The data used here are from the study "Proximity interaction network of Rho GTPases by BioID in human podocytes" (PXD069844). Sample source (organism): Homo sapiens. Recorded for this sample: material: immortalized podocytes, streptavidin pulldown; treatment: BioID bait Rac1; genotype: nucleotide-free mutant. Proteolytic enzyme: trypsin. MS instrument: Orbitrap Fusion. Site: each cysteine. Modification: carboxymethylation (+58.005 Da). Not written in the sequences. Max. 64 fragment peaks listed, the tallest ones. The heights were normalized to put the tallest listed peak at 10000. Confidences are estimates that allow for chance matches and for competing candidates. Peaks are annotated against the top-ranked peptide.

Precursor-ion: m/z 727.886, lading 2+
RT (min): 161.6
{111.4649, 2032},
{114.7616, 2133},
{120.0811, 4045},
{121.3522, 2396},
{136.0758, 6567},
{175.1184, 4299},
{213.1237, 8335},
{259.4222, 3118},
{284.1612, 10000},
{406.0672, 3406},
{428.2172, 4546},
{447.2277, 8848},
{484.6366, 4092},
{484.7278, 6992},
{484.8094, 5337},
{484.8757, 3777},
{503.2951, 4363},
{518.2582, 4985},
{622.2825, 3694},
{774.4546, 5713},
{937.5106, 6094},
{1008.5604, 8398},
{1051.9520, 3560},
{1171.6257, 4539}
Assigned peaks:
175.1184,y1 +R
503.2951,y4 +SQI
774.4546,y7 +SAL
937.5106,y8 +Y
1008.5604,y9 +A
1171.6257,y10 +Y
213.1237,b2 +[+27.9949]-IA
284.1612,b3 +A
447.2277,b4 +Y
518.2582,b5 +A
136.0758,imm. Y
Proposed sequence: [+27.9949]-IAAYAYSALSQIR (0.90)
Chemical formula: C66H103N17O20
Monoisotopic mass: 1453.7565 Da
Cleavages seen: 7 of 12
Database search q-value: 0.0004
Taxon: Homo sapiens
Residues whose order the peaks leave open: I1-A2, S7-L9, S10-I12